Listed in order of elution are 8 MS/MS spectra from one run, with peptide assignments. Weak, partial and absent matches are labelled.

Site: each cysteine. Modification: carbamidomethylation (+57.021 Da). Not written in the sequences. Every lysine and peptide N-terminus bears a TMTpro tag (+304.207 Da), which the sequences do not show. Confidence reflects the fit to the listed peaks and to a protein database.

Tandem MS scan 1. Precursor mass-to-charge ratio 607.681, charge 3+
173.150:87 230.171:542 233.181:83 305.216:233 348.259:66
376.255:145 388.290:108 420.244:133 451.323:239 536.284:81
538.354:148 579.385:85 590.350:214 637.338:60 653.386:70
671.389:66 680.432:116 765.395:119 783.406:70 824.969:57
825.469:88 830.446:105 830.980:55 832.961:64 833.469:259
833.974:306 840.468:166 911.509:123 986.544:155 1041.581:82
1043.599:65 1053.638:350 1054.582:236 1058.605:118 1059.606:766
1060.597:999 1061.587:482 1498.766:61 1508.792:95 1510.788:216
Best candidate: DSNKDDSK
Certainty: 90%
Modified residues: only the fixed ones
Protein match: Regulator of nonsense transcripts 2 (Upf2, A2AT37)
Taxon: Mus musculus
Measured neutral mass: 1820.021 Da
Peak identities: b4+ 1053.638 | y1+ 451.323 | whole tag 305.216 | y2+ 538.354 | b1+ 420.244 | y3+ 653.386

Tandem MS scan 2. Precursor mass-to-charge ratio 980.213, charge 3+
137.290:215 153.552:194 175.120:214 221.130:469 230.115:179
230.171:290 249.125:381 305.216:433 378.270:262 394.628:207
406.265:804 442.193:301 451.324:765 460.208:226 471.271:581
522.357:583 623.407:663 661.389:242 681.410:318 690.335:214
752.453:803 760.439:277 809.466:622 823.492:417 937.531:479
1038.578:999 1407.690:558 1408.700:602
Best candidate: TPSAVEPLKPQEEDQPIPAQR
Certainty: 90%
Modified residues: only the fixed ones
Protein match: Serine/threonine-protein kinase Nek4 (Nek4, Q9Z1J2)
Taxon: Mus musculus
Measured neutral mass: 2937.617 Da
Peak identities: b1+ 406.265 | y7+ 809.466 | y12+ M+1 1408.700 | y4+ 471.271 | y12+ 1407.690 | whole tag 305.216 | y6+ 681.410 | a1+ 378.270 | b4+ 661.389 | y1+ 175.120

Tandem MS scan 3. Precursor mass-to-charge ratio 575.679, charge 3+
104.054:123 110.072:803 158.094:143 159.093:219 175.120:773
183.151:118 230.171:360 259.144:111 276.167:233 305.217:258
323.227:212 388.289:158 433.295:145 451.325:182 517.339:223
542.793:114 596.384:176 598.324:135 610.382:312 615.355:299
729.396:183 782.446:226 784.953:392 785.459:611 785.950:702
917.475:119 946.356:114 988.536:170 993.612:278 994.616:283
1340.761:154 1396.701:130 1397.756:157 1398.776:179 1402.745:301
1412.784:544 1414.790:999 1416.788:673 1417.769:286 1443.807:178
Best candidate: KAGPAWMVTR
Certainty: 99%
Modified residues: only the fixed ones
Protein match: Microtubule-associated protein 6 (Map6, Q7TSJ2)
Taxon: Mus musculus
Measured neutral mass: 1724.015 Da
Peak identities: y1+ 175.120 | b6++ 610.382 | whole tag 305.217 | y2+ 276.167 | b5++ 517.339 | immonium W 159.093 | b3++ 433.295 | y1-NH3+ 158.094 | immonium M 104.054 | y8+ 917.475 | y2-NH3+ 259.144

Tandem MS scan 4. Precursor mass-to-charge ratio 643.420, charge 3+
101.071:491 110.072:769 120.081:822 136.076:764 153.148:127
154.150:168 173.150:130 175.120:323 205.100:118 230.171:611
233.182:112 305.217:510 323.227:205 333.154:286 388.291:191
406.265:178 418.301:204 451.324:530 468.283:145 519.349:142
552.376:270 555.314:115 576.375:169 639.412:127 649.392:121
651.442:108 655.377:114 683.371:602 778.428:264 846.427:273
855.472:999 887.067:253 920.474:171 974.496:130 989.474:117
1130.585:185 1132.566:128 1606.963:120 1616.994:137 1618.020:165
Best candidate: LKGLEQVTK
Certainty: 90%
Modified residues: only the fixed ones
Protein match: HECT domain E3 ubiquitin protein ligase 4 (Hectd4, E9Q2E4)
Taxon: Mus musculus
Measured neutral mass: 1927.238 Da
Peak identities: y1+ 451.324 | whole tag 305.217 | immonium Q 101.071 | y2+ 552.376 | b1+ 418.301 | b6++ 639.412 | y3+ 651.442

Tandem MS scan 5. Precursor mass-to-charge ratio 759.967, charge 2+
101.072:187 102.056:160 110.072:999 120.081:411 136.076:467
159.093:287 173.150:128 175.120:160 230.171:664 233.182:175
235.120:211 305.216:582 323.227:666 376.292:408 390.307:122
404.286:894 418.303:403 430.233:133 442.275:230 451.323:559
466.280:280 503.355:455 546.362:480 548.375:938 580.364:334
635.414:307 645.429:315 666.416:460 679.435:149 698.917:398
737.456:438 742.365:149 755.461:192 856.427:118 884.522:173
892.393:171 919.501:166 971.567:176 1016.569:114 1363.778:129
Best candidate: VVYAFSPK
Certainty: 99%
Modified residues: only the fixed ones
Protein match: Rho GTPase-activating protein 32 (Arhgap32, Q811P8)
Taxon: Mus musculus
Measured neutral mass: 1517.919 Da
Peak identities: y2+ 548.375 | b1+ 404.286 | whole tag 305.216 | y1+ 451.323 | immonium Y 136.076 | b3+ 666.416 | b2+ 503.355 | b4+ 737.456 | immonium F 120.081 | a1+ 376.292 | y3+ 635.414 | b6+ 971.567 | b5+ 884.522 | y6+ 1016.569

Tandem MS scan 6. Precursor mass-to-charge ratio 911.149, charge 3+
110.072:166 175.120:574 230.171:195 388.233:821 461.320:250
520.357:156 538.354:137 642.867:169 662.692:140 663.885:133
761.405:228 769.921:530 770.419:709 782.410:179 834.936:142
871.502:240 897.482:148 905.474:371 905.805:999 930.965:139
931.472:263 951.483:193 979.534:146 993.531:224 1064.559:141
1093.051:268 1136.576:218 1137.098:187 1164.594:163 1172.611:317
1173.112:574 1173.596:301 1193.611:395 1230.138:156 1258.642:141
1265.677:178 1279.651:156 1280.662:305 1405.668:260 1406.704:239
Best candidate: RSPPELGERPDEIGFIMDNVR
Certainty: 90%
Modified residues: only the fixed ones
Protein match: Plexin-A1 (Plxna1, P70206)
Taxon: Mus musculus
Measured neutral mass: 2730.425 Da
Peak identities: p-NH3+++ M+1 905.805 | y3+ 388.233 | b11++ M+1 770.419 | b18++ M+1 1173.112 | y1+ 175.120 | b11++ 769.921 | y10+ 1193.611 | p-NH3+++ 905.474 | b18++ 1172.611 | y16++ M+1 931.472 | y12+ 1405.668 | b1+ 461.320 | b5+ 871.502 | b11-NH3++ 761.405 | y8+ 951.483 | a2+ 520.357 | y9+ 1064.559 | y16++ 930.965 | b9++ 663.885

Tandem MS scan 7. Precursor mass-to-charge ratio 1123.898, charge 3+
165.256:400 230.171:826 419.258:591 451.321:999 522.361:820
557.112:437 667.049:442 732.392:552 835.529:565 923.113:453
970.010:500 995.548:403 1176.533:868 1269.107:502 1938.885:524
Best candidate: NANQFEGNDRYEGYCVELAAEIAK
Certainty: 60%
Measured neutral mass: 3368.672 Da
Peak identities: y1+ 451.321 | y2+ 522.361 | b1+ 419.258 | y5+ 835.529 | b4+ 732.392

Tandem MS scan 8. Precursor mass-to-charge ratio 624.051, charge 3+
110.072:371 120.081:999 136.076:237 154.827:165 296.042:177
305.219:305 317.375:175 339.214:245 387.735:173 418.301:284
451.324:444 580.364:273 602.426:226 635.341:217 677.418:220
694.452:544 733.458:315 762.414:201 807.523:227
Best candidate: LYILFAAPPEK
Certainty: 99%
Modified residues: only the fixed ones
Protein match: Probable leucine--tRNA ligase, mitochondrial (Lars2, Q8VDC0)
Taxon: Mus musculus
Measured neutral mass: 1869.131 Da
Peak identities: immonium F 120.081 | b3+ 694.452 | y1+ 451.324 | b1+ 418.301 | y2+ 580.364 | y3++ 339.214 | immonium Y 136.076 | b4+ 807.523 | y3+ 677.418 | y4++ 387.735

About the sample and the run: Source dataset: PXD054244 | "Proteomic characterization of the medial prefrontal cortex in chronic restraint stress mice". Sample source (organism): Mus musculus. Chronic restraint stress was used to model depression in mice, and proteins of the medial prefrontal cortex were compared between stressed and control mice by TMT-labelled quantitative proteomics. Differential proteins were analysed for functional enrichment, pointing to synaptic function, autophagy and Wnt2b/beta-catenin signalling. The sample: material: medial prefrontal cortex. Proteins were proteolysed with trypsin. MS/MS acquired on Orbitrap Fusion Lumos.